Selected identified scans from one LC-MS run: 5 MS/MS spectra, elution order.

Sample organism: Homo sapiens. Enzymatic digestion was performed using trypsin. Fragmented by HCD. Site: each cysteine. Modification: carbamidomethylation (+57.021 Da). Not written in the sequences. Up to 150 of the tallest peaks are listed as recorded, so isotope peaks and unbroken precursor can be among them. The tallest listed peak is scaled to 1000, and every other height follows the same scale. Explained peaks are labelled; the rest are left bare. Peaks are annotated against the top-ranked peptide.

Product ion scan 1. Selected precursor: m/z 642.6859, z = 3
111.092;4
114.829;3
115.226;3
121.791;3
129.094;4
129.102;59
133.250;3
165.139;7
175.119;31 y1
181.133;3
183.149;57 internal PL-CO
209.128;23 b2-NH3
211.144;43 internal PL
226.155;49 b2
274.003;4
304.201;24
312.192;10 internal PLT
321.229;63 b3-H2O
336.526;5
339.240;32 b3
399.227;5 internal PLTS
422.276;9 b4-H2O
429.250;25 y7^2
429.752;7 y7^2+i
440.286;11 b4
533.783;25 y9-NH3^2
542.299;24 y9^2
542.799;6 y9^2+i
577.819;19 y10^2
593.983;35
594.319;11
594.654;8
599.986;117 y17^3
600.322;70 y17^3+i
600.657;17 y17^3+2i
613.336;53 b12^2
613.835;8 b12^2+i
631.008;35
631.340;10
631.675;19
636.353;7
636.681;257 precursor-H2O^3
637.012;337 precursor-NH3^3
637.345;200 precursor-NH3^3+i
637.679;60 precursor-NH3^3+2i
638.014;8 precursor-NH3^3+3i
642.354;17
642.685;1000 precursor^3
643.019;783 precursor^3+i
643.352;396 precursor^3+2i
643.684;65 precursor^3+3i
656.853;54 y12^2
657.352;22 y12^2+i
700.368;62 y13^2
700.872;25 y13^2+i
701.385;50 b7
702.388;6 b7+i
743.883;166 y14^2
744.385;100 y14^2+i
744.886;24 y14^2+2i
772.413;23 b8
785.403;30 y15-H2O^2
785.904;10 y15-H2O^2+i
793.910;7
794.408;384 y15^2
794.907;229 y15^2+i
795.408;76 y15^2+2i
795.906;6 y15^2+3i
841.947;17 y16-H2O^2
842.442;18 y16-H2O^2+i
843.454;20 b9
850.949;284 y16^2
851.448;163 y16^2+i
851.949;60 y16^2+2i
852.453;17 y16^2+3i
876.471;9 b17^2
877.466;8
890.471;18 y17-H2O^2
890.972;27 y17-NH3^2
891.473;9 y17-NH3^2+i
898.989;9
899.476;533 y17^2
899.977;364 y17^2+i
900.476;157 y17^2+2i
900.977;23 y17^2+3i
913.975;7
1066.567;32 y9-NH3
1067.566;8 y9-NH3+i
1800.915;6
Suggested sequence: KPLTSSSAAPQ[Deamidated]RPISTQR [90%] / KPLTSSSAAPQRPISTQ[Deamidated]R [10%]
Share of listed intensity explained: 96%

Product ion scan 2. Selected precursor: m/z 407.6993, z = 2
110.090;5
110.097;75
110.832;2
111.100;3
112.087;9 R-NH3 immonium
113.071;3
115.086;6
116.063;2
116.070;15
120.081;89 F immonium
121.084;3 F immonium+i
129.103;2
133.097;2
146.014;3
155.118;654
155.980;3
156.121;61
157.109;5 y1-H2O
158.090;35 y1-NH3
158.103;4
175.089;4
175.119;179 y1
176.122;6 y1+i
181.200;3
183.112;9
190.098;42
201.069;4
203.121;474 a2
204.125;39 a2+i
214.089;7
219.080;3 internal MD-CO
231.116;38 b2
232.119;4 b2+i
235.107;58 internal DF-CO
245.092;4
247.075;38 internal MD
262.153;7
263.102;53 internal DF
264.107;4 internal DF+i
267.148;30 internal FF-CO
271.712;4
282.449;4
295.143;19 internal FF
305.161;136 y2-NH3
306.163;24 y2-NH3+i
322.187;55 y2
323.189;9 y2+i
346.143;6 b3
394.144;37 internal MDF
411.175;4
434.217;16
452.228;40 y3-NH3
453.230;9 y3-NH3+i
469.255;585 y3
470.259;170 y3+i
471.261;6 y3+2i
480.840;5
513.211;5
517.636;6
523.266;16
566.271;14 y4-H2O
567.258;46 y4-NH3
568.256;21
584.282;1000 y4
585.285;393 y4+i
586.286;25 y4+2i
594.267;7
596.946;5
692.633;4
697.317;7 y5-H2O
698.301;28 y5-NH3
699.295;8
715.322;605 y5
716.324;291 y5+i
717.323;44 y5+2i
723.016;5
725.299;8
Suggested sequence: VMDFFR [99%]
Share of listed intensity explained: 82%

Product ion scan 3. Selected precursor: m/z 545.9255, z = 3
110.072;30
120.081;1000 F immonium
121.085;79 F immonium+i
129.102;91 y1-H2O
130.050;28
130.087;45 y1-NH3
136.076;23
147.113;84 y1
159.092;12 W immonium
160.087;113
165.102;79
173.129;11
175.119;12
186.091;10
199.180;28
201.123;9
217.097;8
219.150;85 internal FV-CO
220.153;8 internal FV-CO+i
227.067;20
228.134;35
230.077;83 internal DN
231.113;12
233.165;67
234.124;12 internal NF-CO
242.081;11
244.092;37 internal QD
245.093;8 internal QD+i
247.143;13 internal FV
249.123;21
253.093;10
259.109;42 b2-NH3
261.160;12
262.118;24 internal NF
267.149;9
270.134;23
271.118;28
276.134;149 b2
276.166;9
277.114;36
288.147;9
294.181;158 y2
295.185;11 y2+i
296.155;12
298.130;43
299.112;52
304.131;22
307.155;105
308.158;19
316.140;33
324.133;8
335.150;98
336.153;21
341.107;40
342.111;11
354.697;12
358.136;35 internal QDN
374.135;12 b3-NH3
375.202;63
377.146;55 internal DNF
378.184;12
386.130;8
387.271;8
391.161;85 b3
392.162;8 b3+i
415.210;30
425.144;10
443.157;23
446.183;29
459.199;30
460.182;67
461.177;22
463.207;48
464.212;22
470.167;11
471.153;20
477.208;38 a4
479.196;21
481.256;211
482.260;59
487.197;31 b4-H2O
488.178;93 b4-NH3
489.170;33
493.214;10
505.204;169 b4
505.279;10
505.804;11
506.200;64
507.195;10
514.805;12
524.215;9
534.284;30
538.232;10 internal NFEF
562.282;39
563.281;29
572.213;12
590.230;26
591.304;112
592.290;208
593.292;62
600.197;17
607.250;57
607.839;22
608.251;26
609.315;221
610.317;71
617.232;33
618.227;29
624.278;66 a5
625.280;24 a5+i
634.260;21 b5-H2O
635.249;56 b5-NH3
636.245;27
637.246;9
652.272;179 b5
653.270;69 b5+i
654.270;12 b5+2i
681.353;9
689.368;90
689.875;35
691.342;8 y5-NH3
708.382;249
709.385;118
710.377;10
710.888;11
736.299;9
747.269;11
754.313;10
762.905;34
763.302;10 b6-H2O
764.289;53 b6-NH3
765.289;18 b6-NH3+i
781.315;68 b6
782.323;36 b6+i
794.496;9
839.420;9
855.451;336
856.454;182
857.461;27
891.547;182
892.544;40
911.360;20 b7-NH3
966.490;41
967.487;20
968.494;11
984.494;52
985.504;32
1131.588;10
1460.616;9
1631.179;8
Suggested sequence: FQDNFEFVQ[Deamidated]WFK [85%]
Share of listed intensity explained: 41%

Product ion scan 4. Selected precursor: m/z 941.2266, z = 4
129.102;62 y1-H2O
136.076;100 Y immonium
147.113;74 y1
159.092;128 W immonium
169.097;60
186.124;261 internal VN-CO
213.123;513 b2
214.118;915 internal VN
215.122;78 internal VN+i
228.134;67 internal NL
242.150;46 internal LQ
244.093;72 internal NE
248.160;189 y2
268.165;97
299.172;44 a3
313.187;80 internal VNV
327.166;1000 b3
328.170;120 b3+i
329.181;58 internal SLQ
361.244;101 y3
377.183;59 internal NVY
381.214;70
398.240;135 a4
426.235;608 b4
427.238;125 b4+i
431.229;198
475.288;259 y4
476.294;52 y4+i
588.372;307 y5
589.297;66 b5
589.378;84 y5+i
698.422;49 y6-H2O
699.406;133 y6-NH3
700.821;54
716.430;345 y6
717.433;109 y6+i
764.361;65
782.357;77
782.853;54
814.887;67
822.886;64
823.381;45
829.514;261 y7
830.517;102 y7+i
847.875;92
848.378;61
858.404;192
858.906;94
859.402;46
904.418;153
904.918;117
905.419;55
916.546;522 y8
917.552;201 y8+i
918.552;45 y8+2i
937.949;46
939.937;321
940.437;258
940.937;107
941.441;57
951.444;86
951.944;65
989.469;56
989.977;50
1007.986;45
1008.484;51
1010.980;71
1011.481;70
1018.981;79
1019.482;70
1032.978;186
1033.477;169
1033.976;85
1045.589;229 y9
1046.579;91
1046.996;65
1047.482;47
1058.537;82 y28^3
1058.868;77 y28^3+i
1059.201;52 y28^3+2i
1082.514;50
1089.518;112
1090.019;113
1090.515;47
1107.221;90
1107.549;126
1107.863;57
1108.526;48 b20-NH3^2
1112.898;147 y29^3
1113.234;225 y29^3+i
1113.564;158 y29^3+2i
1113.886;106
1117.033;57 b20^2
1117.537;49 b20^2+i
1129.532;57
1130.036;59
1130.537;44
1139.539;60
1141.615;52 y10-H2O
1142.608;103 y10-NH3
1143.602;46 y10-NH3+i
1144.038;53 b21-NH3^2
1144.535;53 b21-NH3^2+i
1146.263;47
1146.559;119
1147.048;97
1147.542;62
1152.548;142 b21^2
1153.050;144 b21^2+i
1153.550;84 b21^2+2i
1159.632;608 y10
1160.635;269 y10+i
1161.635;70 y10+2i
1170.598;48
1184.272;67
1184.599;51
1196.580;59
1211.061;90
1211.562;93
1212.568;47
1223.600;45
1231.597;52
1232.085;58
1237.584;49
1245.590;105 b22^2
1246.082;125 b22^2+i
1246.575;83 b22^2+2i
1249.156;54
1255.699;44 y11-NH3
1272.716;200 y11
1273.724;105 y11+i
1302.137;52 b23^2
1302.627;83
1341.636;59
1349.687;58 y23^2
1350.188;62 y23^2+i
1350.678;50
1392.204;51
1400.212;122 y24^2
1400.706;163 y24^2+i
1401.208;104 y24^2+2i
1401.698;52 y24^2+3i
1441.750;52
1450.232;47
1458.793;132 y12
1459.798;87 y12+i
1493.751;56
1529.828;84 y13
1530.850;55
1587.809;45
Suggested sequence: [Acetyl]-AVNVYSTSVTSDNLSRHDMLAWINESLQLNLTK [99%]
Share of listed intensity explained: 65%

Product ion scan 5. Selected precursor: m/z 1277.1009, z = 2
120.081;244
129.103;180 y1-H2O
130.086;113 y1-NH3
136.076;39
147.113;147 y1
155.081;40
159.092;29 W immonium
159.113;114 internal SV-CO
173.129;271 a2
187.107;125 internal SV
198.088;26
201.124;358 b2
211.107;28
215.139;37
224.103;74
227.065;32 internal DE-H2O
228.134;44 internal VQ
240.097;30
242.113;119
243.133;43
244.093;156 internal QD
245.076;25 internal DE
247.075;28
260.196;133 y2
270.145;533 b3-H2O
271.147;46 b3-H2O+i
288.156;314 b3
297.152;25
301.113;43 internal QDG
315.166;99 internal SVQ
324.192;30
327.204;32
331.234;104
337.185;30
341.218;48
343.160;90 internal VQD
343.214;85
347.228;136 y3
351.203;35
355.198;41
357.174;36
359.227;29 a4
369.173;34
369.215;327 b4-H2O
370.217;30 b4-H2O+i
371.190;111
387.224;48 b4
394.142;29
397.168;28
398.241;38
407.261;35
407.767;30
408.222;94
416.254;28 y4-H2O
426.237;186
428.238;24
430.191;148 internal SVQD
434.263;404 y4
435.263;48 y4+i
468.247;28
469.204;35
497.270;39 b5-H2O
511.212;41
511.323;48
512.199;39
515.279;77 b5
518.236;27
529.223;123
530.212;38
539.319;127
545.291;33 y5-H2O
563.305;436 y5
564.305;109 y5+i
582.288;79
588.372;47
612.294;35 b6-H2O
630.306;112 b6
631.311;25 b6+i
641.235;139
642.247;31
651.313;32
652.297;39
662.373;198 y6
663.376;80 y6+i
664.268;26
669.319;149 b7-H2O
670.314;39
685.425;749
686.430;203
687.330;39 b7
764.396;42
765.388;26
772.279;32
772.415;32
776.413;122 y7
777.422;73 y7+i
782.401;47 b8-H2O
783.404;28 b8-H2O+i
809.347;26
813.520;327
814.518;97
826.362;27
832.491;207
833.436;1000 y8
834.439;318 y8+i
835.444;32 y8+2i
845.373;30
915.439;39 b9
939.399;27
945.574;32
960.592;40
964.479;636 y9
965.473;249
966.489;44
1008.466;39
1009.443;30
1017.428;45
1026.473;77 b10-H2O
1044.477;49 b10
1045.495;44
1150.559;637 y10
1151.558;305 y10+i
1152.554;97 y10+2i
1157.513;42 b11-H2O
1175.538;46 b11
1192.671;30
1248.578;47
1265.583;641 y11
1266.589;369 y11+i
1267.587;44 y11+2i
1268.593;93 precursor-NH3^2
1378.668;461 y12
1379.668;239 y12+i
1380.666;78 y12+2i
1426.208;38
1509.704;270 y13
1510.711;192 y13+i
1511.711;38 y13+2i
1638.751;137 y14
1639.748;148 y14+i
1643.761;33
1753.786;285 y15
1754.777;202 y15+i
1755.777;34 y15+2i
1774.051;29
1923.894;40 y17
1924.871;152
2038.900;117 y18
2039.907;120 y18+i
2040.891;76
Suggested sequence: SLSVQDGLDEMLDWMGNVESSLK [99%]
Share of listed intensity explained: 69%